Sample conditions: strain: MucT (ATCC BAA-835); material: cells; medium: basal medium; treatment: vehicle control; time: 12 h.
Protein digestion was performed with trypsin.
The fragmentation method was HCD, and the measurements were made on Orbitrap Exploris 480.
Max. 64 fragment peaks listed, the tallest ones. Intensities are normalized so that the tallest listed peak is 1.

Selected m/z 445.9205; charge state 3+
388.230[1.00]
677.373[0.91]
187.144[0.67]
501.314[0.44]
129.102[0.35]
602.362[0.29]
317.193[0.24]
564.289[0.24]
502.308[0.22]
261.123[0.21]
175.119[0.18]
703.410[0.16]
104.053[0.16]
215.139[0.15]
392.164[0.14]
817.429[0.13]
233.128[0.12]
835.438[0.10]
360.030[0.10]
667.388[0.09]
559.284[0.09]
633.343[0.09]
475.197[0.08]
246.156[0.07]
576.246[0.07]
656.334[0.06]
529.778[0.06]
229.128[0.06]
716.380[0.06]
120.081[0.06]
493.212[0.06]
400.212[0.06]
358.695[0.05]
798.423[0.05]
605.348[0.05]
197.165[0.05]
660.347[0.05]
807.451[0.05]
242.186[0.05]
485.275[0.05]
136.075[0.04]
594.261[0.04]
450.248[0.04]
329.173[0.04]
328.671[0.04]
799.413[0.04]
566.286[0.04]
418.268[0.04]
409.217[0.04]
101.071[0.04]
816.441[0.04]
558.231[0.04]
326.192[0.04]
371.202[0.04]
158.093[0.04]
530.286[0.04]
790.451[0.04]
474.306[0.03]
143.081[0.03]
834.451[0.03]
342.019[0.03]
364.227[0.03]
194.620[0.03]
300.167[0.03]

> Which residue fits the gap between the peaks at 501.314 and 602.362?
Between the peaks lies a gap of 101.048, matching threonine (T), for which the residue mass is 101.048.

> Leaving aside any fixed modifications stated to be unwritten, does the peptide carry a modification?
No, there is none to report.

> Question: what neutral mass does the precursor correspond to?
1334.740 Da, found by subtracting 1.00728 from the m/z and multiplying the difference by 3.

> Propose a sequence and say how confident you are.
KIPYMTTIAAAR
Confidence in the match: secure, 99%

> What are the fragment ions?
104.05: imm M
136.08: imm Y
143.08: internal AA
158.09: y1-17
175.12: y1
187.14: internal TI-28
194.62: y4(2+)
215.14: internal TI
229.13: y2-17
233.13: internal PY-28
242.19: b2
246.16: y2
261.12: internal PY
300.17: y3-17
317.19: y3
358.70: b6-18(2+)
371.20: y4-17
388.23: y4
392.16: internal PYM
409.22: b7-18(2+)
474.31: a4
485.28: b4-17
493.21: internal PYMT
501.31: y5
502.31: b4
594.26: internal PYMTT
602.36: y6
605.35: a5
633.34: b5
703.41: y7
716.38: b6-18
816.44: y8-18
817.43: b7-18
834.45: y8
835.44: b7

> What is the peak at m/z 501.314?
The peak at m/z 501.314 belongs to y5, i.e. the last 5 residues (IAAAR), charge 1+.

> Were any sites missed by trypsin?
1 found, after K1.

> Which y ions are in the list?
y1, y2, y3, y4, y5, y6, y7 and y8.

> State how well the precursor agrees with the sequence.
The computed m/z is 445.9200; the error is therefore +1.2 ppm.